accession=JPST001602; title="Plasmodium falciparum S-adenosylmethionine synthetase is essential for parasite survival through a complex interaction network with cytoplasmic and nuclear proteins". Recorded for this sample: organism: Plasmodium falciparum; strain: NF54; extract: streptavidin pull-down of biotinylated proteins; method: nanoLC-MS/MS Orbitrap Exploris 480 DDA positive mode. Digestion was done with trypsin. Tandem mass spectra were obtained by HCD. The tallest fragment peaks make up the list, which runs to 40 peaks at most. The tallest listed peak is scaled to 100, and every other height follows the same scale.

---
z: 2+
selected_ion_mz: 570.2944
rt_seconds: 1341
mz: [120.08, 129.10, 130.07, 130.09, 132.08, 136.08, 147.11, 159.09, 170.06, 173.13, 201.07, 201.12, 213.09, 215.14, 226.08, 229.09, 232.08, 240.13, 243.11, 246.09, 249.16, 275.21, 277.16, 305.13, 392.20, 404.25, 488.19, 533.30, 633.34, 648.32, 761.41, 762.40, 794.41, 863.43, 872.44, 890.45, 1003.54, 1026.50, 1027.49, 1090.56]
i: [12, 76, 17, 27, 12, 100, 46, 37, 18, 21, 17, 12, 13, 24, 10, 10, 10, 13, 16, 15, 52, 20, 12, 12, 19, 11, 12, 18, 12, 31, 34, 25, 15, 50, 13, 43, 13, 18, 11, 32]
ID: IYTEQINMK (99%)
Elemental formula: C50H82N12O16S
Calculated mass: 1138.5692 Da
Precursor mass error: +4.4 ppm
Explained intensity: 43%
Backbone bonds with an ion: 5 of 8
Precursor neutral mass: 1138.574 Da
Residues whose order the peaks leave open: T3-E4, Q5-I6, N7-M8
Explained peaks: 129.10 y1-H2O; 130.09 y1-NH3; 136.08 imm Y; 147.11 y1; 249.16 a2; 277.16 b2; 392.20 y3; 633.34 y5; 863.43 y7; 1026.50 y8
Likely interfering peptide: MNNQMSIELDEEKK/3 at m/z 570.27, with 246.09 b2; 275.21 y2; 404.25 y3; 488.19 b4; 533.30 y4; 648.32 y5; 761.41 y6; 890.45 y7; 1003.54 y8; 1090.56 y9